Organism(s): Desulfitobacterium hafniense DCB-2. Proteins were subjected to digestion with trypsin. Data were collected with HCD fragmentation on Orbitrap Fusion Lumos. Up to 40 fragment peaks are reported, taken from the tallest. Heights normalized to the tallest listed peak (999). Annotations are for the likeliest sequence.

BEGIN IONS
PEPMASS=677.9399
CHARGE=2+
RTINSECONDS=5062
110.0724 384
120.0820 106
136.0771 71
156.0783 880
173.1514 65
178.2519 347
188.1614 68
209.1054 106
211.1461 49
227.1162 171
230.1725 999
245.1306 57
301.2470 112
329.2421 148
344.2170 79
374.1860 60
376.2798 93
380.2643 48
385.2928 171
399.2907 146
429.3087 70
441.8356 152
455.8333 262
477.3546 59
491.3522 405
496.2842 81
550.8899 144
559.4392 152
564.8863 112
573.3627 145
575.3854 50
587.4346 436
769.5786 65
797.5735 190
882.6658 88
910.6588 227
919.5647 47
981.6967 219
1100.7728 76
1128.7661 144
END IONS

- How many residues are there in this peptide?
  A total of 8 residues.

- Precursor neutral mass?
  1353.865 Da, calculated as (m/z − 1.00728) × 2.

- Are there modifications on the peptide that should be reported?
  Yes, this peptide carries a TMT 6/10/11-plex tag on the N-terminus and a TMT 6/10/11-plex tag on K1.

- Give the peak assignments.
  y1: 156.0783
y2: 227.1162
y3: 374.1860
b1: 587.4346
b3: 797.5735
b4: 910.6588
b4(2+): 455.8333
b5: 981.6967
b5(2+): 491.3522
b6: 1128.7661
b6(2+): 564.8863
y2-H2O: 209.1054
a1: 559.4392
a3: 769.5786
a4: 882.6658
a6: 1100.7728
int(PL): 211.1461
immonium H: 110.0724
immonium F: 120.0820
cleaved tag: 230.1725

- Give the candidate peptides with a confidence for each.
  1) [+229.1629]-K[+229.1629]PLLAFAH, firm, 99%

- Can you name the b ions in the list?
  b1, b3, b4, b5 and b6.

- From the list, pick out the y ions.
  y1, y2 and y3.

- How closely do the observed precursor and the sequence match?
  m/z calculated: 677.9342. Resulting error: +8.4 ppm.